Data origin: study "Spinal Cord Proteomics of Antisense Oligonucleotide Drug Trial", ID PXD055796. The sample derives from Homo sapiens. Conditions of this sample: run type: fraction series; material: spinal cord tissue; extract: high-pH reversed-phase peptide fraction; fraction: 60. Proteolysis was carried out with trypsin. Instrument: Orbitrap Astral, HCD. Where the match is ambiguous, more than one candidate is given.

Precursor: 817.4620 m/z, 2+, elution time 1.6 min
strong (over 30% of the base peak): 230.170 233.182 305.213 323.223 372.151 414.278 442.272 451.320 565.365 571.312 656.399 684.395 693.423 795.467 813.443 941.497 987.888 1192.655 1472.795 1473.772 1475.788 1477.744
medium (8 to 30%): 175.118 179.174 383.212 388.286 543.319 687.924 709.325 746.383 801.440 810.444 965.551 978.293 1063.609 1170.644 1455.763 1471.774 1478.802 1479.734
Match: [+304.2071]-HELEQQNK[+304.2071], probability 99%
Mods: a TMTpro tag on the N-terminus and a TMTpro tag on K8
Chemical formula: C58[13C]14H118N16[15N]4O22
Explained intensity: 49%
Bond coverage: 7 of 7
Source protein: Neurofilament light polypeptide (NEFL, P07196)
Residues: 109-116
Order not fixed by the main ion series: none
Assignments:
- 305.213: intact tag
- 414.278: a1
- 442.272: b1
- 451.320: y1
- 543.319: a2
- 565.365: y2
- 571.312: b2
- 656.399: a3
- 684.395: b3
- 693.423: y3
- 813.443: b4
- 941.497: b5
- 1063.609: y6
- 1192.655: y7